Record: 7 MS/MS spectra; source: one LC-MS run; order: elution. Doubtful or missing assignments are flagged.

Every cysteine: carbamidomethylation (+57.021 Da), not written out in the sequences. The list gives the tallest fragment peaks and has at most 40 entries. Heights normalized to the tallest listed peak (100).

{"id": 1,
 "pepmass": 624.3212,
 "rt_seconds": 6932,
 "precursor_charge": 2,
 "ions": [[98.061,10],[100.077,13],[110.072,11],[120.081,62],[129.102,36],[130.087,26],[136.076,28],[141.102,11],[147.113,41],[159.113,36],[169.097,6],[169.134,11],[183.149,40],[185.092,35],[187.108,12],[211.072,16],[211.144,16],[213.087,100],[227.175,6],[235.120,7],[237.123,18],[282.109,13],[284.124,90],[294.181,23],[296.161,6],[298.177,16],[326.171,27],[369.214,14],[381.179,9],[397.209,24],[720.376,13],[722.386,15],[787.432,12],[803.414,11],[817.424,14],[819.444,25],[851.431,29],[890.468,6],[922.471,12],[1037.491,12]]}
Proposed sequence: IPDAP[Oxidation]PTM[Oxidation]VFK
Posterior probability: 0.60
Alternatives: IPDAPP[Oxidation]TM[Oxidation]VFK (confidence 0.15)
What each peak is for the leading candidate: 284.124 -> PDA internal, 120.081 -> immonium F, 147.113 -> y1, 183.149 -> a2, 129.102 -> y1-H2O, 851.431 -> y7, 326.171 -> b3, 130.087 -> y1-NH3, 397.209 -> b4, 294.181 -> y2, 211.144 -> b2, 298.177 -> a3, 369.214 -> a4, 720.376 -> y6-H2O, 1037.491 -> y9, 787.432 -> y7-CH4SO, 922.471 -> y8

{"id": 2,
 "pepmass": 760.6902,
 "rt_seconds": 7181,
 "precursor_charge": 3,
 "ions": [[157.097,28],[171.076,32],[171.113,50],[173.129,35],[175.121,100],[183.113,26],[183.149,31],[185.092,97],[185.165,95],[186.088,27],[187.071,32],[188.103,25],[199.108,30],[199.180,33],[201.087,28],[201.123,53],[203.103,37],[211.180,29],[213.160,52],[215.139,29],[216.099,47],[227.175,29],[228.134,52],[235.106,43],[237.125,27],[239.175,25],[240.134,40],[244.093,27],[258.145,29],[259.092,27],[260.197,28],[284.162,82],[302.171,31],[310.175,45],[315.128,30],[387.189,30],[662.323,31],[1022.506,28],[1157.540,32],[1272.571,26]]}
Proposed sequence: TTVLM[Oxidation]ADMKDYNDINDIYK as its M+1 isotope
Posterior probability: 0.60
Alternatives: TTVLMADM[Oxidation]KDYNDINDIYK as its M+1 isotope (confidence 0.30)
What each peak is for the leading candidate: 185.092 -> b2-H2O, 284.162 -> b3-H2O, 310.175 -> y2, 203.103 -> b2, 1157.540 -> y9, 302.171 -> b3, 1272.571 -> y10

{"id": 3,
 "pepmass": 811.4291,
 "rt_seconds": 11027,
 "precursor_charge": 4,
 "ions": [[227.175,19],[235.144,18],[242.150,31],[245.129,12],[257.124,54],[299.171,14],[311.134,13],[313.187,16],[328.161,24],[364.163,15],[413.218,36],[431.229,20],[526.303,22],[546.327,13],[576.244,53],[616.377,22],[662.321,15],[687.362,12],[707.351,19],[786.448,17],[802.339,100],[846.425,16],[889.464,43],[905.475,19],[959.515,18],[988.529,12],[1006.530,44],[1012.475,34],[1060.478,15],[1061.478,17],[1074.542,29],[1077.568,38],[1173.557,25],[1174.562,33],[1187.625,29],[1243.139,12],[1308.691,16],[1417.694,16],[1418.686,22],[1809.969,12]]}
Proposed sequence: GQAAVAQLQQEGLHPLFHQLDIDDLQSIR as its M+2 isotope
Posterior probability: 0.85
Matched intensity: 30%
Residues the ladder does not order: G1-A3, V5-G12, L13-H14, P15-Q19, L25-R29
What each peak is: 257.124 -> b3, 242.150 -> AAV internal, 1074.542 -> y9, 1187.625 -> y10, 328.161 -> b4, 616.377 -> y5, 905.475 -> y15^2, 959.515 -> y8, 313.187 -> AQL internal, 846.425 -> y7, 299.171 -> VAQ internal, 311.134 -> b4-NH3, 687.362 -> y17^3

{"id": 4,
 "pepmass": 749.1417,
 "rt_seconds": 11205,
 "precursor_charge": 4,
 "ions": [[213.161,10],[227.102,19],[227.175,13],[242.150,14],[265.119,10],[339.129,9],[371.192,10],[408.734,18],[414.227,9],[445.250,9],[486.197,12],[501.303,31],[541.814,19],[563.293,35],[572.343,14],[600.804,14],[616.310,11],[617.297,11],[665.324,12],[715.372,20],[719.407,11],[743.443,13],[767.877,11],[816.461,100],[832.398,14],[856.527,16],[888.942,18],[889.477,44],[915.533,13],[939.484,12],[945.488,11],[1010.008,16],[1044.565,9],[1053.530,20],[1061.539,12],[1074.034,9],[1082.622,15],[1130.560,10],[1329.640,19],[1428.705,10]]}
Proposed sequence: QSASFLVLQEILESEEKGDPTKPSGFR as its M+1 isotope
Posterior probability: 0.90
Matched intensity: 35%
Residues the ladder does not order: Q1-V7, S14-K17, G18-D19, P20-K22, P23-R27
What each peak is: 889.477 -> y8, 563.293 -> y5, 715.372 -> b7-H2O, 888.942 -> y16^2, 1010.008 -> y18^2, 832.398 -> y15^2, 1061.539 -> y10, 945.488 -> y17^2, 616.310 -> b6-H2O, 767.877 -> y14^2, 617.297 -> b6-NH3, 371.192 -> LQE internal, 1130.560 -> y20^2, 445.250 -> y8^2, 1074.034 -> y19^2

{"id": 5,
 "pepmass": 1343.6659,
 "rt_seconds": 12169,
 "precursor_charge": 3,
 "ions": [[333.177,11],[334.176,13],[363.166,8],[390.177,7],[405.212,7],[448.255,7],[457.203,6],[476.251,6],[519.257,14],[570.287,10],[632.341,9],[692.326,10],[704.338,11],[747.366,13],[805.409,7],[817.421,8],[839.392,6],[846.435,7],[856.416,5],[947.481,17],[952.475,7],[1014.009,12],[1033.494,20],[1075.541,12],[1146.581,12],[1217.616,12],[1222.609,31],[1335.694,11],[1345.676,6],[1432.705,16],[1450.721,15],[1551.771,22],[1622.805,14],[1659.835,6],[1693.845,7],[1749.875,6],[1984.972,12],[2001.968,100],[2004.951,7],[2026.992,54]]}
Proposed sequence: YRM[Oxidation]PFAWTAIHLMNIVSSAGSLERDSTEVEVGTGER as its M+3 isotope
Posterior probability: 0.45
Alternatives: YRMPFAWTAIHLM[Oxidation]NIVSSAGSLERDSTEVEVGTGER as its M+3 isotope (confidence 0.10)
What each peak is for the leading candidate: 1033.494 -> y20^2, 1622.805 -> y30^2, 519.257 -> y5, 747.366 -> y7, 846.435 -> y8

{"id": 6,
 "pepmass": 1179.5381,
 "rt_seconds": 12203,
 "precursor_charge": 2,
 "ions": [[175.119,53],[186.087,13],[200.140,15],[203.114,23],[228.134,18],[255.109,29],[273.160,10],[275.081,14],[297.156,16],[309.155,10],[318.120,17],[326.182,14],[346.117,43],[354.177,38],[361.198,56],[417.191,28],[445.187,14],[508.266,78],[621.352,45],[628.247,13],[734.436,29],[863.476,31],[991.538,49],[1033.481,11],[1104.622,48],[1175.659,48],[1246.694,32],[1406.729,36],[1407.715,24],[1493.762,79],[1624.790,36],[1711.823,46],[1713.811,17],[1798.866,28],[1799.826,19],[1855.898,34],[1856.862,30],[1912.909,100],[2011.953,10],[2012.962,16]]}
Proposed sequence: AGGCVGGSSMSCAALQELLFWR as its M+1 isotope
Posterior probability: 0.99
Matched intensity: 75%
Residues the ladder does not order: A1-G3
What each peak is: 1912.909 -> y17, 1493.762 -> y12, 508.266 -> y3, 361.198 -> y2, 175.119 -> y1, 991.538 -> y7, 1104.622 -> y8, 1175.659 -> y9, 1711.823 -> y14, 621.352 -> y4, 346.117 -> b4, 1406.729 -> y11, 1624.790 -> y13, 1855.898 -> y16, 1246.694 -> y10, 863.476 -> y6, 734.436 -> y5, 417.191 -> a5, 1798.866 -> y15, 445.187 -> b5, 275.081 -> GGC internal, 186.087 -> b3, 628.247 -> b8-H2O

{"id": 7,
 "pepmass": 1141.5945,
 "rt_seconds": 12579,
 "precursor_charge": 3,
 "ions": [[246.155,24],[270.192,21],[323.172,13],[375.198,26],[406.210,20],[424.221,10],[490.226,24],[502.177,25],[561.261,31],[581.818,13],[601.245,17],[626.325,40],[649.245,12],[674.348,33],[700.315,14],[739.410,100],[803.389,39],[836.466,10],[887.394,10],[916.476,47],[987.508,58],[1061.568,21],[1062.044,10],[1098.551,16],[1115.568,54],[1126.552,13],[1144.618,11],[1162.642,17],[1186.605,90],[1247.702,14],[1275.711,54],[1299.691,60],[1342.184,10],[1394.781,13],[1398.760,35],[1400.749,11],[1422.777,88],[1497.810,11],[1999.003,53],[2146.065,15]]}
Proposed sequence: RLPGSDLPPQTIFPSSDDVVLAQALELADEAR as its M+2 isotope
Posterior probability: 0.99
Matched intensity: 89%
Residues the ladder does not order: R1-L2, P3-D6, P9-Q10, P14-D18, A31-R32
What each peak is: 739.410 -> b7, 1186.605 -> y11, 1422.777 -> b13, 1299.691 -> y12, 987.508 -> y9, 1275.711 -> b12, 1115.568 -> y10, 1999.003 -> y19, 916.476 -> y8, 626.325 -> b6, 803.389 -> y7, 1398.760 -> y13, 674.348 -> y6, 561.261 -> y5, 375.198 -> y3, 502.177 -> PSSDD internal, 490.226 -> y4, 246.155 -> y2, 270.192 -> b2, 1061.568 -> b10, 601.245 -> PSSDDV internal, 1098.551 -> y10-NH3, 2146.065 -> y20, 1394.781 -> a13, 323.172 -> PPQ internal, 581.818 -> b11^2, 1144.618 -> b11-H2O, 1497.810 -> y14, 836.466 -> b8, 424.221 -> PPQT internal

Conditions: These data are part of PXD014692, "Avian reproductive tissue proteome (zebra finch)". The sample material stems from Taeniopygia guttata. Gonads dounced in RIPA buffer, 150 µg protein run on NuPAGE gel, 4 molecular-weight fractions per sample, in-gel trypsin digestion, StageTip desalting; EASY-nLC 1200 C18 215-min gradient, Q Exactive HF Top20 DDA, MaxQuant LFQ. Sample details: run type: fraction series; extract: RIPA buffer protein extract, SDS-PAGE in-gel tryptic digest. Protein digestion was performed with trypsin. Ion dissociation was performed by HCD.